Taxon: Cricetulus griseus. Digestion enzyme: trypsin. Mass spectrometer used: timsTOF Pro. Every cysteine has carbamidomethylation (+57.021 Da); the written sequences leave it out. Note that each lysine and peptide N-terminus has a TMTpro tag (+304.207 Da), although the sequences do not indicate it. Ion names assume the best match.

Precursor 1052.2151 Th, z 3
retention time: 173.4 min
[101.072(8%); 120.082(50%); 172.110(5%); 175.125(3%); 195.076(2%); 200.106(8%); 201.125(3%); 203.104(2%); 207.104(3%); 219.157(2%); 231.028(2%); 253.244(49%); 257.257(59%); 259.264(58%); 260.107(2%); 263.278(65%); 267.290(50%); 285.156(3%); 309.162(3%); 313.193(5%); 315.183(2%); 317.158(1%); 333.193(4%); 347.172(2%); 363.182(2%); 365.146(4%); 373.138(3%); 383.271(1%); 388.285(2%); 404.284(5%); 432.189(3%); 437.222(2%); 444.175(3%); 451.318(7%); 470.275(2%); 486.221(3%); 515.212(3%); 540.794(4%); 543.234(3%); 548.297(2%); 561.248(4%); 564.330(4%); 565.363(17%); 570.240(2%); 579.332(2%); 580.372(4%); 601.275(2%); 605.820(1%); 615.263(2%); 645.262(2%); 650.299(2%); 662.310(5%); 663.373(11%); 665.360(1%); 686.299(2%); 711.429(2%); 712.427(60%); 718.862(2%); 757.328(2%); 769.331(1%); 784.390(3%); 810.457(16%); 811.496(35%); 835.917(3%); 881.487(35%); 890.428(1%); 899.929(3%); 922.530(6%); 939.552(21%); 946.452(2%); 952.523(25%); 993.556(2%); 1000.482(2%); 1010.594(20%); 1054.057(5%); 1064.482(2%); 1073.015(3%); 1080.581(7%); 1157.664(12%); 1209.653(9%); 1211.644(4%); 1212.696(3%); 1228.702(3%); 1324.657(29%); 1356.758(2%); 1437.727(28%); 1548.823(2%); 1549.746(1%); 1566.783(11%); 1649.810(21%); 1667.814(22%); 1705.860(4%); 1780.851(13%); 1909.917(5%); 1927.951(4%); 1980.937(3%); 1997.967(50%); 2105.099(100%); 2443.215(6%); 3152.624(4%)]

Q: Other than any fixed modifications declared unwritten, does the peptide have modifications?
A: No.

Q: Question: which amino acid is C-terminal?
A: The residue is lysine (K).

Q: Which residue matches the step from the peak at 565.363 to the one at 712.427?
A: Taking the difference yields 147.064, in agreement with phenylalanine (F), residue mass 147.068.

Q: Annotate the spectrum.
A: y1 = 451.318, y2 = 565.363, y3 = 712.427, y4 = 811.496, y5 = 939.552, y5++ = 470.275, y6 = 1010.594, y7 = 1157.664, y7++ = 579.332, y8 = 1228.702, y9 = 1356.758, b1 = 404.284, b3 = 663.373, b4 = 810.457, b5 = 881.487, b6 = 952.523, b7 = 1080.581, b9 = 1324.657, b10 = 1437.727, b11 = 1566.783, b12 = 1667.814, b15 = 1997.967, b19 = 2443.215, y5-NH3 = 922.530, y6-NH3 = 993.556, b11-NH3 = 1549.746, b12-H2O = 1649.810, b13-H2O = 1780.851, b14-NH3 = 1909.917, b15-NH3 = 1980.937, CV internal = 260.107, QAF internal = 347.172, QED internal = 373.138, TMQA internal = 432.189, AQED internal = 444.175, QEDL internal = 486.221, Q immonium = 101.072, F immonium = 120.082

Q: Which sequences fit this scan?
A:
1) VCVFAAQEDLETMQAFAQVFNK | 99%

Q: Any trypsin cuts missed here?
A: No missed sites.

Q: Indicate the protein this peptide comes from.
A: xanthine dehydrogenase (I79_014624, G3HUL2), residues 2924 to 2945; number of other genes with the same peptide: 3.